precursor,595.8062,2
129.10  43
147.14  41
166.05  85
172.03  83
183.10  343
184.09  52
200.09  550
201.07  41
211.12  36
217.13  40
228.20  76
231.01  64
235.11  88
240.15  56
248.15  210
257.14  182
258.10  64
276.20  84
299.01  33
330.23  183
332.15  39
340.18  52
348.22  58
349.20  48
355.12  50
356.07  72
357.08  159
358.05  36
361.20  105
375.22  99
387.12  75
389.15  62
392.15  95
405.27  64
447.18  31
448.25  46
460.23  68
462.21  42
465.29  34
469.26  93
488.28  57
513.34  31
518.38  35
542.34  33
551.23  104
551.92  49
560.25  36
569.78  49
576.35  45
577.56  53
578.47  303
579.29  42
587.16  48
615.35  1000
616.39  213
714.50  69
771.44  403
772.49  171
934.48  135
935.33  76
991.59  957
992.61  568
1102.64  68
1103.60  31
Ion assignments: y1 147.14; y2 276.20; y3 405.27; y4 518.38; y5 615.35; y6 714.50; y7 771.44; y8 934.48; y9 991.59; b2 200.09; b3 257.14; b6 576.35; y1-H2O 129.10; y3-H2O 387.12; y10-NH3 1102.64; y10-H2O^2 551.23; b2-NH3 183.10; b3-NH3 240.15; b5-NH3 460.23; a2 172.03; a4 392.15; y5 M+1 616.39; y7 M+1 772.49; y8 M+1 935.33; y9 M+1 992.61; y10-NH3 M+1 1103.60
Putative IDs:
- AQGYGVPLEEK - 65%
- AQGYGVPIEEK - 35%

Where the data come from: The digestion used trypsin. The spectra come from LTQ Orbitrap Elite, and fragmentation was by HCD. Fragment masses are of low resolution, good to about 0.5 m/z.